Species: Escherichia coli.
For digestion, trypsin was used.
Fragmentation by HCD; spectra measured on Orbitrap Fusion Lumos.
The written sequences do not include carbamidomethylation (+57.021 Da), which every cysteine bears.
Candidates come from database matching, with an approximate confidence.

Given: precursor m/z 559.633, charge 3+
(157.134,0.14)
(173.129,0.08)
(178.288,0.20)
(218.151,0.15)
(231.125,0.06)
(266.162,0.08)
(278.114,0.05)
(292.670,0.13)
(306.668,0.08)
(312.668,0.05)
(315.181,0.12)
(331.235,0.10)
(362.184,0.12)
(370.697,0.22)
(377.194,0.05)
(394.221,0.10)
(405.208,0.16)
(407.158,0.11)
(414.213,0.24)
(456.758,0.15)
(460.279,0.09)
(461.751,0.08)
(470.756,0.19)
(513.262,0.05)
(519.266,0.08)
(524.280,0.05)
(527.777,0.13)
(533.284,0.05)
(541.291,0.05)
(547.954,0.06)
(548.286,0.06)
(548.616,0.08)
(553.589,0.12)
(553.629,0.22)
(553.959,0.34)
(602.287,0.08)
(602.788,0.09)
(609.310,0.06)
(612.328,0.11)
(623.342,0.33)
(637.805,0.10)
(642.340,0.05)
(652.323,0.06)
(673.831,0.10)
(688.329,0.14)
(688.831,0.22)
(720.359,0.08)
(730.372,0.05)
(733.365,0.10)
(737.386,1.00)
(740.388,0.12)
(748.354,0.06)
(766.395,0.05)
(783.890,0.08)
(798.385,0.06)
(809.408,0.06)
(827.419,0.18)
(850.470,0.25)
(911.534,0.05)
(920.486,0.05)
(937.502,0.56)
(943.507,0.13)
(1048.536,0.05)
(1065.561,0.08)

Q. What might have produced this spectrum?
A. KHQFAQSLNYEIAK
P(correct): 99%
Close rivals: -

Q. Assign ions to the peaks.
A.
m/z 218.15: y2
m/z 266.16: b2
m/z 278.11: internal NY
m/z 306.67: b5 2+
m/z 331.24: y3
m/z 362.18: b6-NH3 2+
m/z 370.70: b6 2+
m/z 377.19: b3-NH3
m/z 394.22: b3
m/z 405.21: b7-H2O 2+
m/z 407.16: internal NYE
m/z 414.21: b7 2+
m/z 460.28: y4
m/z 461.75: b8-H2O 2+
m/z 470.76: b8 2+
m/z 519.27: b9-NH3 2+
m/z 524.28: y9-H2O 2+
m/z 527.78: b9 2+
m/z 533.28: y9 2+
m/z 541.29: b4
m/z 553.63: precursor-H2O 3+
m/z 553.96: precursor-NH3 3+
m/z 609.31: b10 2+
m/z 612.33: b5
m/z 623.34: y5
m/z 642.34: y11 2+
m/z 673.83: b11 2+
m/z 720.36: y6-NH3
m/z 730.37: b12 2+
m/z 737.39: y6
m/z 740.39: b6
m/z 809.41: b7-H2O
m/z 827.42: b7
m/z 850.47: y7
m/z 937.50: y8
m/z 1048.54: y9-NH3
m/z 1065.56: y9